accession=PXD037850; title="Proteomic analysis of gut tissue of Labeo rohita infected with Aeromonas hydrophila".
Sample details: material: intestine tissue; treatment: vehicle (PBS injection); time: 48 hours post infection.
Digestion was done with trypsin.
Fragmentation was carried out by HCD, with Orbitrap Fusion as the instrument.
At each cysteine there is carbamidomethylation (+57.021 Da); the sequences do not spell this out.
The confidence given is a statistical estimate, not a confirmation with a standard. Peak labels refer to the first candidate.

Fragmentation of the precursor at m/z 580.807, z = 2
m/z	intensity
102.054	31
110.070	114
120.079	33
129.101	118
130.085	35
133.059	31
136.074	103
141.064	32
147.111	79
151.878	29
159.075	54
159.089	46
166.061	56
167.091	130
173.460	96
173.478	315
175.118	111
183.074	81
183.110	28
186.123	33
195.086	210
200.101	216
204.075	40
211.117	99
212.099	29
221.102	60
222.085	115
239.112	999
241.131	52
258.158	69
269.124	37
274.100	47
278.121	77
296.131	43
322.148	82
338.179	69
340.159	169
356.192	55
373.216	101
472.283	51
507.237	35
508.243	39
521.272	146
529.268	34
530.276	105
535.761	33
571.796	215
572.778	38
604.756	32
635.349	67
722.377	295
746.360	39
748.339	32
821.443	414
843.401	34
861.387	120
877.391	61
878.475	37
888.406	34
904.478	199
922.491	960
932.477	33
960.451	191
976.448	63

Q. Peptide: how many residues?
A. 10 residues in total.

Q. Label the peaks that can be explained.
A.
239.112	b2
922.491	y8
821.443	y7
722.377	y6
571.796	precursor-H2O^2+
904.478	y8-H2O
340.159	b3
521.272	y9-H2O^2+
110.070	Imm-H
175.118	y1
530.276	y9^2+
136.074	Imm-Y
373.216	y3
211.117	a2
322.148	b3-H2O
338.179	int(HTV)
635.349	y5
221.102	b2-H2O
356.192	y3-NH3
472.283	y4
508.243	b5-H2O

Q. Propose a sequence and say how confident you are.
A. THTVSYVPTR [99%]

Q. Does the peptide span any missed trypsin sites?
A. Count: 0.

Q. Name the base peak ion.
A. At m/z 239.112 the ion is b2, which denotes the first 2 residues (TH), charge 1+.

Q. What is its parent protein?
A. Filamin-A-like isoform X2 (ROHU_022969, A0A498MUQ8), residues 1388 to 1397; the same sequence is also encoded elsewhere (other genes: 1).